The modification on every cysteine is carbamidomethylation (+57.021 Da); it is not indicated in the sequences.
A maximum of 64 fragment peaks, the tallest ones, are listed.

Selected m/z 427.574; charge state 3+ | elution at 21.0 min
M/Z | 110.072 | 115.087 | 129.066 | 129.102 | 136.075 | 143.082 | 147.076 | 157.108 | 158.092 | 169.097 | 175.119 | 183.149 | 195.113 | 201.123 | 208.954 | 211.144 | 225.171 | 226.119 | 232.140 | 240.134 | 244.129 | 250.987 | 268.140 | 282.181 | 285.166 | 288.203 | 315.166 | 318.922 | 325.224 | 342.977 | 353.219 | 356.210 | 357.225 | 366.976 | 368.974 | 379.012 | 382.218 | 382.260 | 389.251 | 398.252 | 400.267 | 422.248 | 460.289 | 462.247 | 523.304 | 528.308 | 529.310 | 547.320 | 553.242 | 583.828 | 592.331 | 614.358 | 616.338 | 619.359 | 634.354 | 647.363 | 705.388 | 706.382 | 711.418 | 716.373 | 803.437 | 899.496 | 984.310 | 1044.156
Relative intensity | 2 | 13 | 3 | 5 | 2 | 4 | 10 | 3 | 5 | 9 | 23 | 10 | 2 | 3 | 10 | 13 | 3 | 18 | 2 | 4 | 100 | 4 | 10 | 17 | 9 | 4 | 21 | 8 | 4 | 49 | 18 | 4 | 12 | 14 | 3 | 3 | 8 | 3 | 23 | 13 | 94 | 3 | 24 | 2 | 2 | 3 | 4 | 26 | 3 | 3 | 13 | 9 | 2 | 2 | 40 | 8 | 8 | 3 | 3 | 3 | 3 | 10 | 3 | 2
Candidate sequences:
* PQRPPASSATLR	very strong, 99%
Molecular formula: C54H93N19O17
Cleavages seen: 10 of 11
Order taken from the database: none
Fragment assignments: y6 = 634.354, y5 = 547.320, y4 = 460.289, y1 = 175.119, y3 = 389.251, b2 = 226.119, y11++ = 592.331, y9 = 899.496, b6 = 647.363, y7 = 705.388, b3 = 382.218, y1-NH3 = 158.092, y2 = 288.203, y5-H2O = 529.310, y10++ = 528.308, y1-H2O = 157.108, b4-NH3 = 462.247, y6-H2O = 616.338

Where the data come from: The sample analysed here came from Homo sapiens. Fragment ions were generated by HCD.